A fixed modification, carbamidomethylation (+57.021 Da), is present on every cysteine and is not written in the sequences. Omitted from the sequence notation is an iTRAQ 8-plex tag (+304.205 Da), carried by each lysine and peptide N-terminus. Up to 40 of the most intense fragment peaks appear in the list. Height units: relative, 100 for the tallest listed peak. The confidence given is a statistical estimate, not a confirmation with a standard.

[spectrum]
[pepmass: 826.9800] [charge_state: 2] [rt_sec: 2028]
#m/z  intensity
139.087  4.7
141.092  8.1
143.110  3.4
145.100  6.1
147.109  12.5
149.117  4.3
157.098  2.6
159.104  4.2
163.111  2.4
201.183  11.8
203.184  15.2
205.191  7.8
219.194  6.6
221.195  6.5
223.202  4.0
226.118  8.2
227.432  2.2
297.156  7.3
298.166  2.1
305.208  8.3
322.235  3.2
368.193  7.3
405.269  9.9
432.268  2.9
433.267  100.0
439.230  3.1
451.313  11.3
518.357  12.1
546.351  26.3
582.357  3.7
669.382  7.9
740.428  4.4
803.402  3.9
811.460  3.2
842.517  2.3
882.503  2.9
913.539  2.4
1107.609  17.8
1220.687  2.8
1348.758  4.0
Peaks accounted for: y1 +K 451.313, y2 +M 582.357, y3 +S 669.382, y4 +A 740.428, y5 +A 811.460, y6 +A 882.503, y8 +PQ 1107.609, y9 +I 1220.687, b1 +Q 433.267, b2 +I 546.351, b5 +PQA 842.517, b6 +A 913.539, a1 405.269, a2 518.357, int(PQ) 226.118, int(PQA) 297.156, int(PQAA) 368.193, int(PQAAA) 439.230
Candidate: QIPQAAASMK (0.99)
Modifications: only the fixed ones; Elemental formula: C58[13C]14H125N19[15N]2O20S; Calculated monoisotopic mass: 1651.9541 Da; Precursor error: -5.2 ppm; Explained intensity: 65%; Neutral mass: 1651.945 Da; Residues whose order the peaks leave open: P3-Q4

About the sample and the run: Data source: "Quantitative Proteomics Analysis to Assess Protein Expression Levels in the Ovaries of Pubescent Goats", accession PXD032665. Sample source (organism): Capra hircus. Conditions of this sample: strain: Anhui white goat; material: ovary; itraq mix: prepubertal and pubertal ovaries. The sample was digested using trypsin. Measured on Q Exactive HF.